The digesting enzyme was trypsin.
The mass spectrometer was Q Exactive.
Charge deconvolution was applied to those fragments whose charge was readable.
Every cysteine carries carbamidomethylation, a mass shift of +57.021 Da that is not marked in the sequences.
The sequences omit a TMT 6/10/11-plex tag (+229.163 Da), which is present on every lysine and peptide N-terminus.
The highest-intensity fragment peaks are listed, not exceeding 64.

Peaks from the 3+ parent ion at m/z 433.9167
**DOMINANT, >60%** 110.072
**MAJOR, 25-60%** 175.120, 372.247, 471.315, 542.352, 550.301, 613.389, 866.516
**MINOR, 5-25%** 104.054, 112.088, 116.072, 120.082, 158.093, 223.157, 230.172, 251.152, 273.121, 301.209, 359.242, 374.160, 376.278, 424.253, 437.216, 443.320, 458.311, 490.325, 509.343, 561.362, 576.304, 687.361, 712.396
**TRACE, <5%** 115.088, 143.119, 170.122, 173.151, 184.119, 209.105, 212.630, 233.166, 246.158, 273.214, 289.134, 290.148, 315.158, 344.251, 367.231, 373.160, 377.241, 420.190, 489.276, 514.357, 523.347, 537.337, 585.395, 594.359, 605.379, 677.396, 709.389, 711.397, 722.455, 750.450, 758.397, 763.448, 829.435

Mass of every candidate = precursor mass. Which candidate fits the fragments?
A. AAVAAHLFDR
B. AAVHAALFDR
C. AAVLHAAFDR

Answer: A, AAVAAHLFDR. Matched ions (b and y): 13 for A, 9 for B and 7 for C.

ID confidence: confident
Peak labels: [(110.072, "imm. H"), (112.088, "imm. R-17"), (120.082, "imm. F"), (158.093, "y1-17"), (175.120, "y1"), (209.105, "AH internal"), (223.157, "HL-28 internal"), (230.172, "tag ion"), (251.152, "HL internal"), (273.121, "y2-17"), (273.214, "a1"), (290.148, "y2"), (301.209, "b1"), (344.251, "a2"), (372.247, "b2"), (420.190, "y3-17"), (437.216, "y3"), (443.320, "a3"), (471.315, "b3"), (514.357, "a4"), (542.352, "b4"), (550.301, "y4"), (585.395, "a5"), (613.389, "b5"), (687.361, "y5"), (722.455, "a6"), (750.450, "b6"), (758.397, "y6"), (829.435, "y7")]